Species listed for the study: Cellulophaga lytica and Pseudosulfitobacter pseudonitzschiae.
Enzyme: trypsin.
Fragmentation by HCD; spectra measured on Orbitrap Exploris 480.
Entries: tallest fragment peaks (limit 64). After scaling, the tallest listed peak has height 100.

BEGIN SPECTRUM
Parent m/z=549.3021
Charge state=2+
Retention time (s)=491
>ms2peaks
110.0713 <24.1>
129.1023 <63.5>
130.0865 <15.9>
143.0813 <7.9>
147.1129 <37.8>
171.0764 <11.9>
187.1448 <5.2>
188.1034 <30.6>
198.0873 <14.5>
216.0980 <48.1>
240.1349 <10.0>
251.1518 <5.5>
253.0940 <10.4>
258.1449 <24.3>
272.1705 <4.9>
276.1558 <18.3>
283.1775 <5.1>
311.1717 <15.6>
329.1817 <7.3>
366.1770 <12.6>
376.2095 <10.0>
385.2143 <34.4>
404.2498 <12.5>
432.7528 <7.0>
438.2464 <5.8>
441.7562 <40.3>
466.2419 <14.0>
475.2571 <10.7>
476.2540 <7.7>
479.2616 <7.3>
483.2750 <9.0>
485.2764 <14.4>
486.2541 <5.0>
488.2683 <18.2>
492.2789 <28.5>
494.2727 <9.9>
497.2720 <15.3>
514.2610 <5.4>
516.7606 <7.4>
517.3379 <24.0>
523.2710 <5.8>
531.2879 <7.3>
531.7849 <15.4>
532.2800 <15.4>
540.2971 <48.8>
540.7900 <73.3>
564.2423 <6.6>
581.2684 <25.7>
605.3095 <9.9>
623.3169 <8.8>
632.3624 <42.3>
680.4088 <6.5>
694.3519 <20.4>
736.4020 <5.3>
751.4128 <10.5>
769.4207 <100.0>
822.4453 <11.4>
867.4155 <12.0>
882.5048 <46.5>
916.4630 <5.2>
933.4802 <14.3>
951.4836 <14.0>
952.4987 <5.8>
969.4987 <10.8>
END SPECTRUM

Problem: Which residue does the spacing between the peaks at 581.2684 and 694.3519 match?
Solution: The residue matching the gap of 113.0835 is leucine or isoleucine (L/I), residue mass 113.0841.

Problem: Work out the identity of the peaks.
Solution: y1+ +K 147.1129, y2+ +E 276.1558, y3+ +K 404.2498, y4+ +L 517.3379, y5+ +N(+0.98) 632.3624, y6+ +H 769.4207, y6++ 385.2143, y7+ +L 882.5048, y7++ 441.7562, y8++ +T 492.2789, b2+ +NT 216.0980, b3+ +L 329.1817, b4+ +H 466.2419, b5+ +N(+0.98) 581.2684, b6+ +L 694.3519, b7+ +K 822.4453, b8+ +E 951.4836, y1-H2O+ 129.1023, y1-NH3+ 130.0865, y2-H2O+ 258.1449, y6-H2O+ 751.4128, y6-H2O++ 376.2095, y7-H2O++ 432.7528, y8-H2O++ 483.2750, b2-H2O+ 198.0873, b3-H2O+ 311.1717, b5-NH3+ 564.2423, b8-H2O+ 933.4802, a2+ 188.1034, a4+ 438.2464, precursor-H2O++ 540.2971, precursor-NH3++ 540.7900, internal LH 251.1518, internal HN(+0.98) 253.0940, internal LHN(+0.98) 366.1770, internal LHN(+0.98)L 479.2616, internal N(+0.98)LKE 486.2541, internal HN(+0.98)LK 494.2727, imm. H 110.0713

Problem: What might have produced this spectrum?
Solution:
1. NTLHN(+0.98)LKEK | 99%

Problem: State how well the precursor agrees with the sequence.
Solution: With a calculated m/z of 549.3011, the error comes to +1.8 ppm.